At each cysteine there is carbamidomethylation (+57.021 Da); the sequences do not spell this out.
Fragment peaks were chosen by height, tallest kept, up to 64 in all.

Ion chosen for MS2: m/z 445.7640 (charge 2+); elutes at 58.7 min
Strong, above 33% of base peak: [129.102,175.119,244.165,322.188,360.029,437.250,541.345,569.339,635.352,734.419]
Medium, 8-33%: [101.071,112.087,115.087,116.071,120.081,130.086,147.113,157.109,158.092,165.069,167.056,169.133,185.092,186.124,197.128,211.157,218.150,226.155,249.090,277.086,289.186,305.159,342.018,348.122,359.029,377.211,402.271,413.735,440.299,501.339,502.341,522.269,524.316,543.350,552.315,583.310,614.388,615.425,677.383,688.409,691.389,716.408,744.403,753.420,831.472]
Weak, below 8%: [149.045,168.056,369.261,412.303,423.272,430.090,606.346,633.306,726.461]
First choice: RVLAEFR
Probability: 99%
Modified residues: none | Formula: C40H67N13O10 | Error: +0.1 ppm | Protein match: Protein PET122, mitochondrial (PET122, P10355) | Measured neutral mass: 889.513 Da | Order taken from the database: none
Labelled peaks: 112.087: imm. R-NH3 | 120.081: imm. F | 157.109: y1-H2O | 158.092: y1-NH3 | 175.119: y1 | 305.159: y2-NH3 | 322.188: y2 | 369.261: b3 | 412.303: a4 | 423.272: b4-NH3 | 437.250: precursor-NH3++ | 440.299: b4 | 522.269: y4 | 541.345: a5 | 552.315: b5-NH3 | 569.339: b5 | 635.352: y5 | 716.408: b6 | 734.419: y6

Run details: Material from Saccharomyces cerevisiae was analysed. Mitochondria solubilised in digitonin for blue-native PAGE slices, or in Laemmli buffer for SDS-PAGE sections; in-gel tryptic digestion; nano-LC C18 reversed phase; Orbitrap Exploris 480, positive mode, data-dependent HCD MS/MS, label-free. Conditions of this sample: material: mitochondria. The peptides result from digestion with trypsin. MS instrument: Orbitrap Exploris 480.